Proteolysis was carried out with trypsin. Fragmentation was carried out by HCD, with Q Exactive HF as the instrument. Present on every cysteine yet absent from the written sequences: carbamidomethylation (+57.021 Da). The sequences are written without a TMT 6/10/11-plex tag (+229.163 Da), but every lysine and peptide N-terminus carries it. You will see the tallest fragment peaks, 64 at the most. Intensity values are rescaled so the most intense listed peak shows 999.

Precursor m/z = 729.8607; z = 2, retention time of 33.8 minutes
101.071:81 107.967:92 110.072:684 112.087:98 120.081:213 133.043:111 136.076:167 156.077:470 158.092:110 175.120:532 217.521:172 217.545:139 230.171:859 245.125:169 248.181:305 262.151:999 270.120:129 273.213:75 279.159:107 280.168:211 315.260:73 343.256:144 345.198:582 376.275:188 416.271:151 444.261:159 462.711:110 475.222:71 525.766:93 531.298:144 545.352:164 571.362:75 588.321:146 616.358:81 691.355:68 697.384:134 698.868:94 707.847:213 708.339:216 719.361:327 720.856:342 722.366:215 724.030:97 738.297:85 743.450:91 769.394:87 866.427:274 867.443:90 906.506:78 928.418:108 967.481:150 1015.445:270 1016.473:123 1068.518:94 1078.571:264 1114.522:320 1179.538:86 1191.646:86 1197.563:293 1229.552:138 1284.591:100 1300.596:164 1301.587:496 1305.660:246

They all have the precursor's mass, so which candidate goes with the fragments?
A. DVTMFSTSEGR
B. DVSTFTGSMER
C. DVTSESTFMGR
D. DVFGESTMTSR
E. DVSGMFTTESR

Best fit: E
Count the b and y ions that match: 6 for A, 8 for B, 6 for C, 8 for D and 15 for E.

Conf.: 99%
Annotation: 112.087 imm R-17, 120.081 imm F, 158.092 y_1-17, 175.120 y_1, 230.171 whole tag, 245.125 y_2-17, 262.151 y_2, 345.198 b_1, 416.271 a_2, 444.261 b_2, 475.222 y_4-17, 531.298 b_3, 588.321 b_4, 719.361 b_5, 720.856 precursor-18(2+), 866.427 b_6, 928.418 y_8, 967.481 b_7, 1015.445 y_9, 1068.518 b_8, 1114.522 y_10, 1197.563 b_9, 1284.591 b_10